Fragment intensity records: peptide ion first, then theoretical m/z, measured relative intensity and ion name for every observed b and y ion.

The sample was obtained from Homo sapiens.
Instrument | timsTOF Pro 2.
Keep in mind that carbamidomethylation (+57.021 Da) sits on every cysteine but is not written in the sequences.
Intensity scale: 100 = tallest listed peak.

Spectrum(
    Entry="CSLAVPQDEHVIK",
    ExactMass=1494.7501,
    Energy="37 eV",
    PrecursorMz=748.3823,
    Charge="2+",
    data={248.070: (58, "b2+"), 359.265: (58, "y3+"), 361.154: (73, "b3+"), 432.191: (16, "b4+"), 496.324: (58, "y4+"), 531.260: (54, "b5+"), 740.394: (46, "y6+"), 868.452: (48, "y7+"), 965.505: (100, "y8+"), 1000.440: (33, "b9+"), 1064.573: (48, "y9+"), 1135.611: (31, "y10+"), 1236.568: (70, "b11+")}
)

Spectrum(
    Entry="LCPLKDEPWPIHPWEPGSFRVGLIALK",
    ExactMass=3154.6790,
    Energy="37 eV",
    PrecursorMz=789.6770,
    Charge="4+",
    data={274.122: (54, "b2+"), 331.234: (62, "y3+"), 371.175: (81, "b3+"), 618.808: (57, "b10++"), 629.388: (92, "y12++"), 727.381: (57, "b6+"), 743.879: (55, "b12++"), 792.406: (56, "b13++"), 835.475: (41, "y15++"), 904.004: (53, "y16++"), 949.967: (100, "b15++"), 953.476: (96, "b8+"), 1009.073: (27, "y18++"), 1016.661: (39, "y9+"), 1070.520: (61, "b18++"), 1139.555: (41, "b9+"), 1150.639: (61, "y20++"), 1257.768: (13, "y12+"), 1272.674: (41, "y22++"), 1386.810: (41, "y13+"), 1486.751: (47, "b12+")}
)

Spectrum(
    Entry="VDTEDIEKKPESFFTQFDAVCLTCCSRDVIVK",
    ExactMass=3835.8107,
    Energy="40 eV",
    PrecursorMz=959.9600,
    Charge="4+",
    data={215.103: (100, "b2+"), 246.181: (64, "y2+"), 359.265: (57, "y3+"), 445.193: (61, "b4+"), 560.220: (16, "b5+"), 686.336: (48, "b12++"), 759.870: (80, "b13++"), 898.429: (73, "y15++"), 947.957: (69, "b16++"), 1035.992: (38, "y17++"), 1058.536: (62, "b9+"), 1086.516: (67, "y18++"), 1114.523: (85, "b19++"), 1160.050: (79, "y19++"), 1164.057: (91, "b20++")}
)

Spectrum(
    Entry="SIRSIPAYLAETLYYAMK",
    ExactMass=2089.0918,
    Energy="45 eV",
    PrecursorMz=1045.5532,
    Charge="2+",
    data={278.153: (98, "y2+"), 349.190: (94, "y3+"), 512.254: (96, "y4+"), 557.341: (88, "b5+"), 675.317: (77, "y5+"), 725.430: (63, "b7+"), 888.494: (28, "b8+"), 1018.491: (78, "y8+"), 1072.615: (73, "b10+"), 1201.658: (100, "b11+"), 1533.766: (50, "y13+"), 1578.853: (59, "b14+")}
)

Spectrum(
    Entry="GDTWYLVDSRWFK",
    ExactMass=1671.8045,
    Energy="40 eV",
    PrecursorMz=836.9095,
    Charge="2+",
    data={274.103: (71, "b3+"), 294.181: (65, "y2+"), 460.183: (71, "b4+"), 480.261: (37, "y3+"), 623.246: (64, "b5+"), 636.362: (100, "y4+"), 723.394: (65, "y5+"), 736.330: (67, "b6+"), 835.398: (17, "b7+"), 838.421: (95, "y6+"), 937.489: (50, "y7+"), 950.425: (41, "b8+"), 1050.573: (79, "y8+"), 1193.559: (30, "b10+"), 1213.636: (46, "y9+"), 1379.638: (15, "b11+"), 1526.706: (35, "b12+")}
)

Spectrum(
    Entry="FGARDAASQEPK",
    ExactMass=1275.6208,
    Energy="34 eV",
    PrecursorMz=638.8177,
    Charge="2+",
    data={244.166: (83, "y2+"), 373.208: (8, "y3+"), 501.267: (87, "y4+"), 547.262: (74, "b5+"), 618.299: (46, "b6+"), 659.336: (46, "y6+"), 689.337: (98, "b7+"), 730.373: (21, "y7+"), 776.369: (66, "b8+"), 845.400: (100, "y8+"), 904.427: (20, "b9+"), 1033.470: (69, "b10+")}
)

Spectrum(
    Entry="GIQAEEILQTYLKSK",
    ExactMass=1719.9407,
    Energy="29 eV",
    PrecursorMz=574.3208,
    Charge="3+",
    data={234.145: (54, "y2+"), 475.324: (38, "y4+"), 490.792: (61, "y8++"), 676.377: (47, "y11++"), 711.896: (100, "y12++"), 739.435: (5, "y6+"), 741.378: (5, "b7+"), 775.925: (43, "y13++"), 867.493: (43, "y7+"), 980.578: (31, "y8+")}
)

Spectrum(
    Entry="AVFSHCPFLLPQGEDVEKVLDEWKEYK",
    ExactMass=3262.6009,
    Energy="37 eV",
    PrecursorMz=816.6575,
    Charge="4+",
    data={310.176: (28, "y2+"), 400.181: (29, "b7++"), 405.213: (28, "b4+"), 439.219: (19, "y3+"), 473.716: (36, "b8++"), 530.258: (38, "b9++"), 542.272: (34, "b5+"), 567.314: (28, "y4+"), 586.800: (36, "b10++"), 605.311: (41, "y9++"), 699.355: (26, "b12++"), 702.303: (24, "b6+"), 727.866: (32, "b13++"), 753.393: (45, "y5+"), 799.356: (31, "b7+"), 840.928: (6, "y13++"), 882.436: (15, "y6+"), 933.960: (60, "y15++"), 946.424: (18, "b8+"), 997.463: (15, "y7+"), 997.989: (35, "y16++"), 1046.515: (100, "y17++"), 1059.508: (83, "b9+"), 1103.057: (37, "y18++"), 1110.547: (25, "y8+"), 1172.592: (50, "b10+"), 1209.615: (29, "y9+"), 1583.767: (18, "b14+")}
)